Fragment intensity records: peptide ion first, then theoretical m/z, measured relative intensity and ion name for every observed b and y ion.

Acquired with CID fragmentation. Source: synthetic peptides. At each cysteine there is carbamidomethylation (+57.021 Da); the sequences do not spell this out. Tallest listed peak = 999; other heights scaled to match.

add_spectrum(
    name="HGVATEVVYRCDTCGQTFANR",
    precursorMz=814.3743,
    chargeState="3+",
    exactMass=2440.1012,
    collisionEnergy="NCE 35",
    Mz=np.array([254.137, 289.162, 294.156, 298.145, 304.661, 360.199, 365.193, 397.201, 397.214, 466.241, 477.217, 507.267, 527.740, 556.796, 585.254, 595.283, 608.315, 665.269, 694.325, 694.352, 736.374, 743.320, 744.849, 793.395, 793.420, 824.851, 824.864, 853.375, 917.404, 923.920, 953.426, 956.484, 988.441, 1038.965, 1041.462, 1054.474, 1074.484, 1076.981, 1112.585, 1134.002, 1169.500, 1272.615, 1329.531, 1387.642, 1485.632, 1488.690, 1705.742]),
    int=np.array([4, 10, 80, 11, 7, 33, 61, 10, 10, 33, 24, 41, 27, 32, 18, 48, 81, 61, 247, 247, 42, 96, 40, 173, 173, 38, 38, 18, 36, 242, 37, 38, 121, 396, 24, 177, 999, 33, 17, 77, 39, 14, 20, 2, 5, 1, 3]),
    annotation=["y4^2", "y2", "b3", "b6^2", "y5^2", "y3", "b4", "y7^2", "b8^2", "b5", "y8^2", "y4", "y9^2", "b10^2", "y10^2", "b6", "y5", "y11^2", "b12^2", "b7", "y6", "y12^2", "b13^2", "y7", "b8", "y13^2", "b14^2", "b15^2", "b16^2", "y15^2", "y8", "b9", "y16^2", "y17^2", "b18^2", "y9", "y18^2", "b19^2", "b10", "b20^2", "y10", "b11", "y11", "b12", "y12", "b13", "b15"]
)

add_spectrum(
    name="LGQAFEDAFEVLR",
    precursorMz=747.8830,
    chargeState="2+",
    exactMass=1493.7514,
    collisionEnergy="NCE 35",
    Mz=np.array([288.203, 299.171, 367.713, 370.208, 387.271, 425.227, 489.748, 516.314, 517.277, 563.282, 598.801, 646.320, 662.830, 663.382, 691.341, 734.420, 761.346, 832.384, 849.446, 978.489, 979.452, 1108.495, 1125.557, 1196.595, 1207.563, 1320.647, 1324.653, 1381.675]),
    int=np.array([135, 132, 1, 159, 197, 1, 48, 370, 227, 11, 12, 169, 147, 403, 82, 273, 68, 107, 590, 999, 347, 128, 978, 549, 155, 121, 10, 14]),
    annotation=["y2", "b3", "y6^2", "b4", "y3", "y7^2", "y8^2", "y4", "b5", "y9^2", "y10^2", "b6", "y11^2", "y5", "y12^2", "y6", "b7", "b8", "y7", "y8", "b9", "b10", "y9", "y10", "b11", "b12", "y11", "y12"]
)

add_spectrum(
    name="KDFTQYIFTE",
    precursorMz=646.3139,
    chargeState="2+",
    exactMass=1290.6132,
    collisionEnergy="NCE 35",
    Mz=np.array([244.129, 249.108, 391.198, 392.187, 396.177, 448.729, 492.245, 509.261, 522.263, 572.787, 620.304, 672.324, 783.367, 800.383, 896.451, 901.430, 1043.520, 1048.499, 1144.567, 1163.526]),
    int=np.array([7, 453, 31, 5, 439, 11, 74, 123, 33, 352, 245, 186, 252, 58, 999, 34, 714, 9, 287, 1]),
    annotation=["b2", "y2", "b3", "b6^2", "y3", "b7^2", "b4", "y4", "b8^2", "b9^2", "b5", "y5", "b6", "y6", "b7", "y7", "b8", "y8", "b9", "y9"]
)

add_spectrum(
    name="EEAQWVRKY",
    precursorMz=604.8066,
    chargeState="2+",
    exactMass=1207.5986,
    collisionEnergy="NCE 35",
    Mz=np.array([182.081, 259.092, 283.176, 310.176, 330.130, 376.216, 440.245, 450.222, 458.188, 466.277, 475.764, 514.270, 540.285, 565.346, 644.267, 743.336, 751.425, 879.484, 899.437, 950.521, 1027.532, 1079.563]),
    int=np.array([45, 75, 8, 115, 53, 41, 259, 38, 92, 539, 999, 445, 344, 492, 71, 65, 758, 167, 166, 190, 52, 3]),
    annotation=["y1", "b2", "y4^2", "y2", "b3", "y5^2", "y6^2", "b7^2", "b4", "y3", "y7^2", "b8^2", "y8^2", "y4", "b5", "b6", "y5", "y6", "b7", "y7", "b8", "y8"]
)

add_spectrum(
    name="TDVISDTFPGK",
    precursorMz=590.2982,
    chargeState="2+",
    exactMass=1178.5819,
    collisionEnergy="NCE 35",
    Mz=np.array([204.134, 217.082, 275.155, 301.187, 316.150, 332.669, 376.185, 429.234, 448.255, 482.261, 516.266, 539.774, 549.303, 631.293, 664.330, 732.341, 751.362, 864.446, 879.409, 963.515, 976.462, 1033.484, 1078.542]),
    int=np.array([26, 125, 1, 436, 458, 2, 1, 276, 153, 130, 84, 8, 76, 41, 196, 104, 999, 694, 362, 307, 30, 15, 8]),
    annotation=["y2", "b2", "y5^2", "y3", "b3", "y6^2", "y7^2", "b4", "y4", "y9^2", "b5", "y10^2", "y5", "b6", "y6", "b7", "y7", "y8", "b8", "y9", "b9", "b10", "y10"]
)

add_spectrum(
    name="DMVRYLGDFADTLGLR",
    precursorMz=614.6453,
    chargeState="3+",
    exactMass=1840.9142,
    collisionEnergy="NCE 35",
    Mz=np.array([175.119, 229.658, 247.075, 280.182, 288.203, 337.695, 345.224, 346.143, 373.214, 389.699, 418.210, 446.748, 458.309, 475.724, 502.244, 504.261, 532.772, 549.258, 559.356, 584.776, 589.314, 642.290, 665.308, 670.846, 674.383, 692.814, 745.420, 749.356, 778.392, 798.431, 834.409, 835.413, 863.951, 892.489, 950.440, 1007.516, 1064.537, 1097.508, 1168.546, 1177.621, 1283.573, 1340.684, 1384.620]),
    int=np.array([17, 1, 39, 9, 108, 12, 755, 116, 30, 45, 20, 61, 266, 101, 15, 42, 66, 664, 229, 999, 21, 191, 23, 21, 685, 604, 351, 873, 422, 211, 212, 102, 1, 64, 197, 7, 36, 77, 26, 1, 10, 1, 11]),
    annotation=["y1", "y4^2", "b2", "y5^2", "y2", "y6^2", "y3", "b3", "y7^2", "b6^2", "b7^2", "y8^2", "y4", "b8^2", "b4", "y9^2", "y10^2", "b9^2", "y5", "b10^2", "y11^2", "b11^2", "b5", "y12^2", "y6", "b12^2", "y7", "b13^2", "b6", "y14^2", "b15^2", "b7", "y15^2", "y8", "b8", "y9", "y10", "b9", "b10", "y11", "b11", "y12", "b12"]
)

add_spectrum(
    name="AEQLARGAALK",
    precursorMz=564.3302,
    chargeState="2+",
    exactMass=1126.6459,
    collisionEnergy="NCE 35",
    Mz=np.array([201.087, 230.150, 260.197, 308.200, 329.146, 331.234, 399.217, 400.261, 402.271, 434.735, 442.230, 459.293, 464.290, 491.277, 513.267, 528.812, 615.394, 669.368, 686.431, 726.389, 797.426, 799.515, 868.464, 927.573, 981.548]),
    int=np.array([62, 3, 176, 2, 140, 86, 38, 16, 21, 68, 41, 121, 587, 23, 32, 53, 98, 190, 256, 21, 203, 201, 703, 91, 999]),
    annotation=["b2", "y5^2", "y2", "y6^2", "b3", "y3", "b8^2", "y8^2", "y4", "b9^2", "b4", "y5", "y9^2", "b10^2", "b5", "y10^2", "y6", "b6", "y7", "b7", "b8", "y8", "b9", "y9", "b10"]
)

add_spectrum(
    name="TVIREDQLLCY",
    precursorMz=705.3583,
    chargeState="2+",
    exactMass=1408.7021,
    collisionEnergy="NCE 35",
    Mz=np.array([201.123, 300.179, 314.207, 342.112, 421.722, 455.196, 470.309, 478.264, 534.806, 568.280, 599.351, 614.821, 696.339, 714.378, 811.365, 842.437, 940.408, 955.521, 1068.605, 1096.509, 1209.593, 1228.635]),
    int=np.array([3, 1, 5, 609, 3, 150, 48, 35, 94, 86, 31, 723, 72, 54, 12, 160, 17, 327, 999, 21, 27, 34]),
    annotation=["b2", "b5^2", "b3", "y2", "b7^2", "y3", "b4", "b8^2", "b9^2", "y4", "b5", "b10^2", "y5", "b6", "y6", "b7", "y7", "b8", "b9", "y8", "y9", "b10"]
)

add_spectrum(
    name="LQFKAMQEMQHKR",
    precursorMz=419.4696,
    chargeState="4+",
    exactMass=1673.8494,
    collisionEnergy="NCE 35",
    Mz=np.array([152.111, 175.119, 190.115, 242.150, 259.160, 284.669, 294.679, 303.214, 319.496, 350.190, 360.199, 363.176, 386.855, 389.218, 414.711, 424.228, 429.553, 440.273, 458.222, 478.576, 478.740, 488.750, 517.313, 521.262, 544.260, 554.270, 568.331, 579.779, 588.350, 618.299, 643.826, 699.372, 717.361, 719.391, 828.414, 847.449, 956.473]),
    int=np.array([1, 16, 1, 65, 4, 1, 2, 5, 7, 27, 13, 6, 28, 8, 1, 6, 15, 9, 5, 999, 999, 6, 7, 119, 68, 11, 7, 123, 5, 3, 8, 5, 1, 1, 1, 1, 1]),
    annotation=["y2^2", "y1", "y4^3", "b2", "b4^2", "y4^2", "b5^2", "y2", "y7^3", "y5^2", "b6^2", "y8^3", "y9^3", "b3", "y6^2", "b7^2", "y10^3", "y3", "b11^3", "y11^3", "y7^2", "b8^2", "b4", "y12^3", "y8^2", "b9^2", "y4", "y9^2", "b5", "b10^2", "y10^2", "y5", "y11^2", "b6", "y6", "b7", "y7"]
)